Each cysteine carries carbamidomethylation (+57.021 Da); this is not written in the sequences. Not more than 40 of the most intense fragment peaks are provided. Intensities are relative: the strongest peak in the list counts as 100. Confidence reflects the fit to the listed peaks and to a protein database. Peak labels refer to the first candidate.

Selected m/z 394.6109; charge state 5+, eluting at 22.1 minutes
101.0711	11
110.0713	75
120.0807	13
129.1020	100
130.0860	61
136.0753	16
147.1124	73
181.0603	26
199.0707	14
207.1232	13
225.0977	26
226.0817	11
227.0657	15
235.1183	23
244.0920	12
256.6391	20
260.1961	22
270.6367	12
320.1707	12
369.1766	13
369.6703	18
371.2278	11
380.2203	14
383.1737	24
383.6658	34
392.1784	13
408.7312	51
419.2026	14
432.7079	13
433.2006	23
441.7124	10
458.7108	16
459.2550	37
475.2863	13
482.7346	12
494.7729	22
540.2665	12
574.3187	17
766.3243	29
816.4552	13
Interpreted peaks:
| m/z | ion |
|---|---|
| 147.11 | y1 |
| 260.20 | y2 |
| 574.32 | y5 |
| 380.22 | y7++ |
| 816.46 | y8 |
| 408.73 | y8++ |
| 459.26 | y9++ |
| 494.77 | y10++ |
| 244.09 | b2 |
| 392.18 | b7++ |
| 441.71 | b8++ |
| 129.10 | y1-H2O |
| 130.09 | y1-NH3 |
| 226.08 | b2-H2O |
| 227.07 | b2-NH3 |
| 766.32 | b7-NH3 |
| 383.17 | b7-H2O++ |
| 383.67 | b7-NH3++ |
| 432.71 | b8-H2O++ |
| 433.20 | b8-NH3++ |
| 482.73 | b9-NH3++ |
| 101.07 | a1 |
| 207.12 | HP-CO internal |
| 235.12 | HP internal |
| 371.23 | VVAT internal |
| 540.27 | PAHPH internal |
| 110.07 | immonium H |
Proposed sequence: QDPAHPHVVATGGKENALK [99%]
PTMs: none | Bond coverage: 10 of 18 | Precursor neutral mass: 1968.018 Da | Order not fixed by the main ion series: Q1-D2, P3-H7, G13-K14, E15-A17

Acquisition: Sample organism: Homo sapiens. The study tests whether neural progenitor cells derived from patient induced pluripotent stem cells model a homoplasmic MT-ATP6 mitochondrial DNA mutation, and uses them for phenotype-based drug screening. The proteomics runs profile seven cell samples, each measured as a single unfractionated run and as strong cation exchange fractions. Experimental condition: method: strong cation exchange fractionation; extract: strong cation exchange peptide fraction; fraction: SCX fraction X. Digestion enzyme: trypsin. Fragmentation technique: HCD.